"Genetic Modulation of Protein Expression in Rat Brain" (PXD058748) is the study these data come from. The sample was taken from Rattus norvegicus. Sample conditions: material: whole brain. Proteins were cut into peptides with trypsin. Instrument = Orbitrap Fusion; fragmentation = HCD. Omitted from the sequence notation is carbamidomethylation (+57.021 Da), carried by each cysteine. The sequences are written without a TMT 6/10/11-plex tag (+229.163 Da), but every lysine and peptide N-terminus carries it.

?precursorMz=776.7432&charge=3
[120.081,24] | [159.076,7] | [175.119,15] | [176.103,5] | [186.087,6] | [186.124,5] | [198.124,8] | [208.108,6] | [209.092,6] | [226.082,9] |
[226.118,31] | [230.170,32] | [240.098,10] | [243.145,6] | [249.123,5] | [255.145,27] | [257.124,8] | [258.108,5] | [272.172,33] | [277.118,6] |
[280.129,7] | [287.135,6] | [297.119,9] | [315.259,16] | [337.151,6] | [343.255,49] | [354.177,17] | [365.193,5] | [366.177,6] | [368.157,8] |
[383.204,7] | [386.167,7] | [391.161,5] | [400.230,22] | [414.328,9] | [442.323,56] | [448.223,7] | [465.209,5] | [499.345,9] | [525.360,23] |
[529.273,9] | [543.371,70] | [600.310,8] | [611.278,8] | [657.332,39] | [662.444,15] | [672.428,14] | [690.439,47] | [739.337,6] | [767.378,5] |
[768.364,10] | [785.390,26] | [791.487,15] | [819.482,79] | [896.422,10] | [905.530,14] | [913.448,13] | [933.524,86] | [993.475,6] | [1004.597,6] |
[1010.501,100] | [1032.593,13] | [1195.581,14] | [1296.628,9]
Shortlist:
1. LVTFENVTGQPQQGAEQPR	99%
Mods: only the fixed ones | Molecular formula: C98[13C]4H163N28[15N]O33 | Mass error: +0.2 ppm | Share of listed intensity explained: 91% | Backbone bonds with an ion: 17 of 18 | Species: Rattus norvegicus | Precursor neutral mass: 2327.208 Da | Order not fixed by the main ion series: G9-Q10
Interpreted peaks:
y9: 1010.501
b6: 933.524
b5: 819.482
b3: 543.371
b2: 442.323
b1: 343.255
b4: 690.439
y6: 657.332
y2: 272.172
intact tag: 230.170
QP internal: 226.118
y2-NH3: 255.145
y7: 785.390
imm. F: 120.081
b3-H2O: 525.360
y3: 400.230
QPQ internal: 354.177
a1: 315.259
a4: 662.444
y1: 175.119
a5: 791.487
b4-H2O: 672.428
y11: 1195.581
a6: 905.530
b7: 1032.593
y8: 913.448
EQ-H2O internal: 240.098
y7-NH3: 768.364
y8-NH3: 896.422
a2: 414.328
y12: 1296.628
y4: 529.273
QP-CO internal: 198.124
y5: 600.310
QQ internal: 257.124
PQQGAE internal: 611.278
TG internal: 159.076
y8-H2O++: 448.223
y3-NH3: 383.204
QGAE internal: 386.167
GQ internal: 186.087
FE internal: 277.118
a7: 1004.597
TGQ internal: 287.135
y7-H2O: 767.378
TF internal: 249.123
EQ internal: 258.108
FEN internal: 391.161